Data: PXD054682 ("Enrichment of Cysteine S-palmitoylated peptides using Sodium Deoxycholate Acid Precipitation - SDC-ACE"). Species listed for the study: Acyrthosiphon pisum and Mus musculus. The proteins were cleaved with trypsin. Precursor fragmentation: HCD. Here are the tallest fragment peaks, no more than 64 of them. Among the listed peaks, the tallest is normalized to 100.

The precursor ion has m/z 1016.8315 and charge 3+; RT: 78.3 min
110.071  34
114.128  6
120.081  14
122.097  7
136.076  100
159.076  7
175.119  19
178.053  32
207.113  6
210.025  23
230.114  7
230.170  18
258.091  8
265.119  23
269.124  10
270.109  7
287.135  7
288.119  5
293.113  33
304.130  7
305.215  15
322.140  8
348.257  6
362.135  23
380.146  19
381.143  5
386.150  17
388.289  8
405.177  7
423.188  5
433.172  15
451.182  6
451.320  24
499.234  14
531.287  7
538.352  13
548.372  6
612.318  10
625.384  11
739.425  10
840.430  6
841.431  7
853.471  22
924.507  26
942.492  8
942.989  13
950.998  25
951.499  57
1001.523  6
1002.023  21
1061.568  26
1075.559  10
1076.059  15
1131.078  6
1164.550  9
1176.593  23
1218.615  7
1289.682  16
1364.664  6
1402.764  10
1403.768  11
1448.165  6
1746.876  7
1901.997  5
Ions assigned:
mz,ion
451.320,y1 +K(+304.21)
538.352,y2 +S
625.384,y3 +S
739.425,y4 +N
853.471,y5 +N
924.507,y6 +A
1061.568,y7 +H
531.287,y7²⁺
1176.593,y8 +D
1289.682,y9 +L
1402.764,y10 +L
950.998,y14²⁺
1001.523,y15²⁺ +T
293.113,b2 +YE
380.146,b3 +S
451.182,b4 +A
942.492,y14-NH3²⁺
362.135,b3-H2O
433.172,b4-H2O
265.119,a2
423.188,a4
159.076,internal SA
230.114,internal TQ
258.091,internal PC(+57.02)
269.124,internal GTQ-H2O
270.109,internal ESA-H2O
287.135,internal GTQ
288.119,internal ESA
304.130,internal SAY-H2O
322.140,internal SAY
386.150,internal PC(+57.02)Q
499.234,internal PC(+57.02)QL
612.318,internal PC(+57.02)QLL
110.071,imm. H
120.081,imm. F
136.076,imm. Y
305.215,whole tag
942.989,y14-NH3²⁺ isotope
1403.768,y10 isotope
Interpretation: YESAYGTQFTPC(+57.02)QLLLDHANNSSK(+304.21) (0.99)
Mods: carbamidomethylation on C12 and a TMTpro tag on K24
Calculated mass: 3047.4619 Da
Explained intensity: 68%
Bond coverage: 15 of 23
Protein: Trifunctional enzyme subunit alpha, mitochondrial (Hadha, Q8BMS1)
Location: 736-759
Protein's organism: Mus musculus